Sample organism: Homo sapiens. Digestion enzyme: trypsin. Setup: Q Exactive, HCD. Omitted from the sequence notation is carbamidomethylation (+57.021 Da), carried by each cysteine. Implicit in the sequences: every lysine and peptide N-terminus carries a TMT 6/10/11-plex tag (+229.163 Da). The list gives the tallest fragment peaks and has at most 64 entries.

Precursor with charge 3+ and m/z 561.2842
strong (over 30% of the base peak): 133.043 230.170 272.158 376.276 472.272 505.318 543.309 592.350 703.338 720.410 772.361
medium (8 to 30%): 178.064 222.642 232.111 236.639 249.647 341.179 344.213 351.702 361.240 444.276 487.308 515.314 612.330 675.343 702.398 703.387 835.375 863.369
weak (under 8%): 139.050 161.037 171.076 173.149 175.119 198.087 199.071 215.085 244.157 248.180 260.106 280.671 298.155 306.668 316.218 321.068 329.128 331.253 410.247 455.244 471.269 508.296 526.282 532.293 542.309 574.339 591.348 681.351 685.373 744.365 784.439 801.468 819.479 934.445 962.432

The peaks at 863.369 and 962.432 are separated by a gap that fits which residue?
The peaks are 99.063 apart, matching valine (V) with residue mass 99.068.

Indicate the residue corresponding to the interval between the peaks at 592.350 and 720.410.
The spacing of 128.060 matches glutamine (Q), whose residue mass is 128.059.

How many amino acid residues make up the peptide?
A total of 10 residues.

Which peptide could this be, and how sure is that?
NQACCVQSEK
How sure: 99%

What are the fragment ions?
{"immonium C(cam)": 133.043, "whole tag": 230.170, "internal CV-CO": 232.111, "y2-H2O++": 244.157, "internal CV": 260.106, "a1": 316.218, "internal CC": 321.068, "b1": 344.213, "y4-H2O++": 351.702, "y1": 376.276, "a2": 444.276, "b2-NH3": 455.244, "b2": 472.272, "y2-H2O": 487.308, "y2": 505.318, "a3": 515.314, "b3-NH3": 526.282, "b3": 543.309, "y3-H2O": 574.339, "y3": 592.350, "a4": 675.343, "y4-H2O": 702.398, "b4": 703.338, "y4-NH3": 703.387, "y4": 720.410, "y5-H2O": 801.468, "y5": 819.479, "a5": 835.375, "b5": 863.369, "a6": 934.445, "b6": 962.432}

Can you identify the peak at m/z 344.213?
m/z 344.213 = b1; the first residue (N), charge 1+.